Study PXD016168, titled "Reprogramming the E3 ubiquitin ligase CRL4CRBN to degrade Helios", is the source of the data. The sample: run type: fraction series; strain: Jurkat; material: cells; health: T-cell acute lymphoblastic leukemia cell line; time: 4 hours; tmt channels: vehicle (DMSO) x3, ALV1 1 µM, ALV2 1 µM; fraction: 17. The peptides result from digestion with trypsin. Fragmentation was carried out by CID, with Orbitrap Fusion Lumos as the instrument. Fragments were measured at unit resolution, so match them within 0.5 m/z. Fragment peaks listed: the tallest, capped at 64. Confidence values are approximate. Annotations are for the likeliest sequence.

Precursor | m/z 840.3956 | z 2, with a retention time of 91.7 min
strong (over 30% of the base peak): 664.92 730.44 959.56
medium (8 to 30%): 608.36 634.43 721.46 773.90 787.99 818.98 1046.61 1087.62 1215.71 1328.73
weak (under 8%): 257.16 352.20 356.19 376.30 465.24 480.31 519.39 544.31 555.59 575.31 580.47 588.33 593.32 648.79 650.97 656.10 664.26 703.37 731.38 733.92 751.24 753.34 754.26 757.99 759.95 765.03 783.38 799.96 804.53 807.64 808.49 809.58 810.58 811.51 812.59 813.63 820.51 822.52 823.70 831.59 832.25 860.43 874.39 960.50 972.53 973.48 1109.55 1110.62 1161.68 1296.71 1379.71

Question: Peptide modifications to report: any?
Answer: Yes. Mods: a TMT 6/10/11-plex tag on the N-terminus and oxidation on M2.

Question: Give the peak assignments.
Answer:
352.20: y3
465.24: y4
593.32: y5
634.43: b4
721.46: y6
820.51: y7
831.59: p-H2O^2+
860.43: b6
959.56: b7
960.50: b7 isotope
1046.61: y9
1087.62: b8
1161.68: y10
1215.71: b9
1328.73: b10

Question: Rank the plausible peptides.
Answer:
* (tmt)-AM(ox)ADPEVQQIMSD | 99%